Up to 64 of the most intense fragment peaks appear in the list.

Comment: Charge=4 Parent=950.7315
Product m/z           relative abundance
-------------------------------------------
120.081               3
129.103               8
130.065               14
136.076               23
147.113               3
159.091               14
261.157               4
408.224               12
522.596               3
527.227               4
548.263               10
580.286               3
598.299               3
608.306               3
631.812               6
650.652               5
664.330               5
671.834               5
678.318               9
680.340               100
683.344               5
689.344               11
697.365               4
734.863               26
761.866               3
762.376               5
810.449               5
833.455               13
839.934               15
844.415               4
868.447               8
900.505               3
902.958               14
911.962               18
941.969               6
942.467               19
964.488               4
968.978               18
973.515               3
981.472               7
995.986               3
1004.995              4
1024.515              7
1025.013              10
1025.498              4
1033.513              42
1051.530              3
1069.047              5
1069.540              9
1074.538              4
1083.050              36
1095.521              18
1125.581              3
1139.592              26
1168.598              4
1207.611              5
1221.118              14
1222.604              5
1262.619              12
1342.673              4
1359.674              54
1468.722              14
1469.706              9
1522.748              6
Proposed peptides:
  TREETNLHNPYLPIGSWGVLYPPNSMPNTIFNK (prob. 0.99)
PTMs: none; Elemental formula: C173H259N45O50S; Mass error: +3.7 ppm; Share of listed intensity explained: 80%; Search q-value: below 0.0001; Species: Cellulophaga lytica; Neutral mass: 3798.897 Da; Residues whose order the peaks leave open: T1-L7, P10-Y11, P23-N24, P27-I30
Annotation: 147.11 is y1 | 261.16 is y2 | 408.22 is y3 | 833.46 is y7 | 964.49 is y8 | 1051.53 is y9 | 1262.62 is y11 | 631.81 is y11++ | 1359.67 is y12 | 680.34 is y12++ | 1522.75 is y13 | 761.87 is y13++ | 844.42 is b7 | 981.47 is b8 | 1095.52 is b9 | 548.26 is b9++ | 678.32 is b11++ | 1468.72 is b12 | 734.86 is b12++ | 522.60 is b13+++ | 839.93 is b14++ | 868.45 is b15++ | 911.96 is b16++ | 608.31 is b16+++ | 1005.00 is b17++ | 1033.51 is b18++ | 689.34 is b18+++ | 1083.05 is b19++ | 1139.59 is b20++ | 1221.12 is b21++ | 129.10 is y1-H2O | 671.83 is y12-NH3++ | 902.96 is b16-H2O++ | 995.99 is b17-H2O++ | 1024.52 is b18-H2O++ | 1025.01 is b18-NH3++ | 1074.54 is b19-NH3++ | 527.23 is internal PPNSM | 598.30 is internal PIGSWG | 120.08 is F immonium | 136.08 is Y immonium | 159.09 is W immonium

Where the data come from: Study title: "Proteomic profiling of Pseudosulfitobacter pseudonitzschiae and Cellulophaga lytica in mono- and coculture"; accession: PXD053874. Organisms in this study: Cellulophaga lytica and Pseudosulfitobacter pseudonitzschiae. Conditions of this sample: material: cells from agar colonies; medium: RMAR agar (1.2% agar). The digest was prepared with trypsin. The fragmentation method was HCD, and the measurements were made on Orbitrap Exploris 480.